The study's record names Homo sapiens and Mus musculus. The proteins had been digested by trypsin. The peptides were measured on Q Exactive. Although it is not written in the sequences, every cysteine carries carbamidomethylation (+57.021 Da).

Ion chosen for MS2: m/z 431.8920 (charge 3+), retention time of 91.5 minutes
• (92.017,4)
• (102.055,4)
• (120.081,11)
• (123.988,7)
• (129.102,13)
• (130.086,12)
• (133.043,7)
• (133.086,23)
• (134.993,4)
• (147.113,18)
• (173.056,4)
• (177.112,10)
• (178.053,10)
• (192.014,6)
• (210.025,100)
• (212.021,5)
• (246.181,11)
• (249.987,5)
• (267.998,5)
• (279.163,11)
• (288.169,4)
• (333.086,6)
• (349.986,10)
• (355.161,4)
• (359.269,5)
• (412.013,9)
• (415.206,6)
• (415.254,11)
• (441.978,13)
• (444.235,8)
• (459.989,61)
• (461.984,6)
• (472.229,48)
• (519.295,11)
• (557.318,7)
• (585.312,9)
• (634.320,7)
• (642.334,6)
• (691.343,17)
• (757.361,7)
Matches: {"EFRGLGDCLVK": "99%"}
Modifications: only the fixed ones | Precursor error: -0.4 ppm | Cleavages seen: 5 of 10 | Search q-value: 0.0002 | Observed mass: 1292.654 Da | Stretches of unproven order: E1-L5, C8-L9
Ion assignments: 147.11: y1+ | 246.18: y2+ | 519.30: y4+ | 634.32: y5+ | 691.34: y6+ | 129.10: y1-H2O+ | 130.09: y1-NH3+ | 415.21: b3-H2O+ | 472.23: b4-H2O+ | 585.31: b5-H2O+ | 642.33: b6-H2O+ | 757.36: b7-H2O+ | 102.06: a1+ | 333.09: int(GDC) | 120.08: imm. F | 133.04: imm. C(cam)